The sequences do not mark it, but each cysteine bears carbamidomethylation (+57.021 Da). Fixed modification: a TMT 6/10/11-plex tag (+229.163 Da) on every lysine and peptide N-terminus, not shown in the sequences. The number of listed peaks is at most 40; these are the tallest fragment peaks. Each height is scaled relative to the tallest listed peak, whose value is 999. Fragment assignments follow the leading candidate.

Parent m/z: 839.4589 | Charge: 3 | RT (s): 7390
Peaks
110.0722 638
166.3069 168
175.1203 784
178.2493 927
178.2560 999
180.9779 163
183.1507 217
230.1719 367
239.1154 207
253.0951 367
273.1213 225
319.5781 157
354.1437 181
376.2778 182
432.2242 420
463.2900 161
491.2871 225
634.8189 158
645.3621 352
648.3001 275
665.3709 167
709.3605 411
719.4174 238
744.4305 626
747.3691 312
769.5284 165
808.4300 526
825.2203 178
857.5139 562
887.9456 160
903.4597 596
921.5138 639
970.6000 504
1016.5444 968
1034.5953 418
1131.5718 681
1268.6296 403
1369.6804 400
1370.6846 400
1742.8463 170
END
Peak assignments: y1+ +R at 175.12, y4+ +AAD at 432.22, y6+ +SE at 648.30, y7+ +V at 747.37, y9+ +GV at 903.46, y10+ +L at 1016.54, y11+ +D at 1131.57, y12+ +H at 1268.63, y12++ at 634.82, y13+ +T at 1369.68, b2+ +FN at 491.29, b4+ +M[Oxidation]A at 709.36, b5+ +V at 808.43, b6+ +L at 921.51, b7+ +L at 1034.60, y2-NH3+ at 273.12, b4-CH4SO+ at 645.36, b5-CH4SO+ at 744.43, b6-CH4SO+ at 857.51, b7-CH4SO+ at 970.60, a2+ at 463.29, internal TH at 239.12, internal HD at 253.10, internal THD at 354.14, Imm-H at 110.07, tag ion at 230.17, y13+ M+1 at 1370.68
Putative IDs:
1. FNM[Oxidation]AVLLITHDLGVVSEAADR - 0.99
Modifications: oxidation on M3 | Precursor error: +9.6 ppm | Backbone bonds with an ion: 14 of 20 | Source protein: Oligopeptide/dipeptide ABC transporter, ATPase subunit (Dhaf_0456, B8G200) | Location: 202-222

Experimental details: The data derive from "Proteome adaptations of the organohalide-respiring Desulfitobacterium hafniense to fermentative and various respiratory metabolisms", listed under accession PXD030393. Sample from Desulfitobacterium hafniense DCB-2. The sample: strain: DCB-2; material: cells; extract: OFF-Gel peptide fraction; fraction: 02. Proteins were digested with trypsin. Note that the data were acquired on Orbitrap Fusion Lumos with HCD fragmentation.